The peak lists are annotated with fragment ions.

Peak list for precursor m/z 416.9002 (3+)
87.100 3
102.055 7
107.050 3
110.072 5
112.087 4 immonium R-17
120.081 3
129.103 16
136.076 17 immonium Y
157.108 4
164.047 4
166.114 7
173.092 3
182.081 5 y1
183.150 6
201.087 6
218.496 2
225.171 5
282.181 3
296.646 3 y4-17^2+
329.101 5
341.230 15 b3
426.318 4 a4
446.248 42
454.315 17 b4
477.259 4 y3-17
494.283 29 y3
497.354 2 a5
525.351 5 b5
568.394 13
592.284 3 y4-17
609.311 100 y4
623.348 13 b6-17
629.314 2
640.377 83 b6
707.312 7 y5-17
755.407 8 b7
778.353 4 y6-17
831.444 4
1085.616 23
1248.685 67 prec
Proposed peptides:
1. RLALADDRRY - firm, 99%
Modifications: none
Chemical formula: C53H89N19O16
Calculated mass: 1247.6735 Da
Precursor mass error: +4.2 ppm
Share of listed intensity explained: 70%
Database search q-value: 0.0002
Source protein: Sialic acid-binding Ig-like lectin 15 (SIGLEC15, Q6ZMC9)
Taxon: Homo sapiens
Observed mass: 1247.679 Da
Residues the ladder does not order: R1-A3

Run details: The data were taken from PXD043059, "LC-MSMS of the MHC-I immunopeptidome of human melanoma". Biological source: Homo sapiens. Experimental condition: extract: MHC class I immunoprecipitated peptides. Digestion protocol: none (no protease). For these measurements the instrument was orbitrap.